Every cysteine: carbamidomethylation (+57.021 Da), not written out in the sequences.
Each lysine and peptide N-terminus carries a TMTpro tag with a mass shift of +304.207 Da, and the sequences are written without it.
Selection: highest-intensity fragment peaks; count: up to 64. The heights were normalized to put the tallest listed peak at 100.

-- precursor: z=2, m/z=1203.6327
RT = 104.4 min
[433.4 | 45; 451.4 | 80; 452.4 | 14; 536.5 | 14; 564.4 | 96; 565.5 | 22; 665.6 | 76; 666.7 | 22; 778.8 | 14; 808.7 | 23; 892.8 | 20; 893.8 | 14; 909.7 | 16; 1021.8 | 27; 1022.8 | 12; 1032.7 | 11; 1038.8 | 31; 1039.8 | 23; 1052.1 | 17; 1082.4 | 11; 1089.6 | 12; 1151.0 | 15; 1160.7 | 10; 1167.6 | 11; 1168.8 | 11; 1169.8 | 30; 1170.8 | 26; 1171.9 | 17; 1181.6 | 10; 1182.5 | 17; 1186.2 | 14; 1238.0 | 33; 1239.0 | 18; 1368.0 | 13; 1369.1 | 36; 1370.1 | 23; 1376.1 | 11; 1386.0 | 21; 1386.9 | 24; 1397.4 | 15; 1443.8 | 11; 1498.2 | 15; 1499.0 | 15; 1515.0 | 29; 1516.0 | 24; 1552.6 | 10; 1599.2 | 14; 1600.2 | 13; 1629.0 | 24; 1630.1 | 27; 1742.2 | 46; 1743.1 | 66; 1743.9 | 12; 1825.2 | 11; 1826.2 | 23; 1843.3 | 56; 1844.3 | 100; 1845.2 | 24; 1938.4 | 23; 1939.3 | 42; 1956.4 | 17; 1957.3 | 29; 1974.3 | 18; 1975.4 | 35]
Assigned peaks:
451.4,y1
665.6,y3
778.8,y4
892.8,y5
1151.0,y7
1238.0,y8
1369.1,y9
1498.2,y10
1599.2,y11
1843.3,y13
1974.3,y14
433.4,b1
808.7,b4
909.7,b5
1038.8,b6
1169.8,b7
1386.0,b9
1515.0,b10
1629.0,b11
1742.2,b12
1957.3,y14-NH3
1368.0,b9-H2O
536.5,a2
564.4,b2 or y2
1021.8,y6 or b6-NH3
1825.2,y13-H2O or b13-H2O
1826.2,b13-NH3 or y13-NH3
1956.4,b14 or y14-H2O
452.4,y1 M+1
666.7,y3 M+1
893.8,y5 M+1
1039.8,b6 M+1
1170.8,b7 M+1
1239.0,y8 M+1
1370.1,y9 M+1
1499.0,y10 M+1
1516.0,b10 M+1
1600.2,y11 M+1
1630.1,b11 M+1
Candidate peptides:
1. QMPFTEMSEENITIK (near certain, 99%)
Modified residues: only the fixed ones | Elemental formula: C93[13C]14H174N20[15N]4O33S2 | Theoretical neutral mass: 2405.2468 Da | Intensity explained: 67% | Cleavages seen: 12 of 14 | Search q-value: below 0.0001 | Source protein: DNA mismatch repair protein Msh2 (MSH2, P43246) | Position in protein: 893-907 | Organism: Homo sapiens | Observed mass: 2405.251 Da

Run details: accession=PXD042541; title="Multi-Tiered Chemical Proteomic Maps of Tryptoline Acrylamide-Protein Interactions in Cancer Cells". Derived from Homo sapiens. Sample details: strain: Ramos; material: cells. Peptides were generated by digestion with trypsin. Fragmentation: CID. Fragment m/z values are accurate only to about 0.5.